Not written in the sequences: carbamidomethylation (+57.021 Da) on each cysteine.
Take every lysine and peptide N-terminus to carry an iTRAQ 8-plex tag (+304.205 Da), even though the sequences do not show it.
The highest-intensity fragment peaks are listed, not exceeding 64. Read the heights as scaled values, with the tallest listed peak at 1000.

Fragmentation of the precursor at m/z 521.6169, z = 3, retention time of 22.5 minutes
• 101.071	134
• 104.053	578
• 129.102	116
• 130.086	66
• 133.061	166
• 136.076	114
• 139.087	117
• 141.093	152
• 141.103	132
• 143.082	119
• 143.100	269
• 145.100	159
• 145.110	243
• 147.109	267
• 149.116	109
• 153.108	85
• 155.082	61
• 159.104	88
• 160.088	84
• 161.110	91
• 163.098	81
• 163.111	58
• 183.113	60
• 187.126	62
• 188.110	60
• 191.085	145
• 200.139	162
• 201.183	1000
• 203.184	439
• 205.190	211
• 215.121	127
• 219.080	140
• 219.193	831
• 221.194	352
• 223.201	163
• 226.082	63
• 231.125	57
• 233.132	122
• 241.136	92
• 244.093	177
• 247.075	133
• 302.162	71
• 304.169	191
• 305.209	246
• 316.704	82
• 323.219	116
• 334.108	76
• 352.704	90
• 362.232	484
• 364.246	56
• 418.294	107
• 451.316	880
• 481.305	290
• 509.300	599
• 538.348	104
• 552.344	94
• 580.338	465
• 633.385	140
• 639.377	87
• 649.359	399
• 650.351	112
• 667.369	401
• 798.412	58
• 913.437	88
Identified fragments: 451.316 (y1) | 509.300 (b2) | 104.053 (imm. M) | 362.232 (b1) | 580.338 (b3) | 667.369 (b4) | 649.359 (b4-H2O) | 481.305 (a2) | 305.209 (cleaved tag) | 633.385 (y3-NH3) | 101.071 (imm. Q) | 552.344 (a3) | 913.437 (b6) | 639.377 (a4) | 334.108 (internal SMD) | 798.412 (b5)
Shortlist: {"GFASMDQAK": "99%"}
Explained intensity: 39%; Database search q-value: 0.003; Observed mass: 1561.829 Da

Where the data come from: Sample organism: Microcystis aeruginosa. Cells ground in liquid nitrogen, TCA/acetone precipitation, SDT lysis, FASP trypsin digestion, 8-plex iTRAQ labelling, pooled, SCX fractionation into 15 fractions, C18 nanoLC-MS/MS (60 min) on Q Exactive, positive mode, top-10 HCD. Experimental condition: strain: FACHB-905; material: cells; medium: BG-11 with varied phosphorus; time: 7 days; mixed conditions: phosphorus 5.4 mg/L (2 replicates), 0.054 mg/L (3 replicates), 0 mg/L (3 replicates); fraction: SCX fraction 8. Proteolysis was carried out with trypsin. Note that the data were acquired on Q Exactive HF with HCD fragmentation.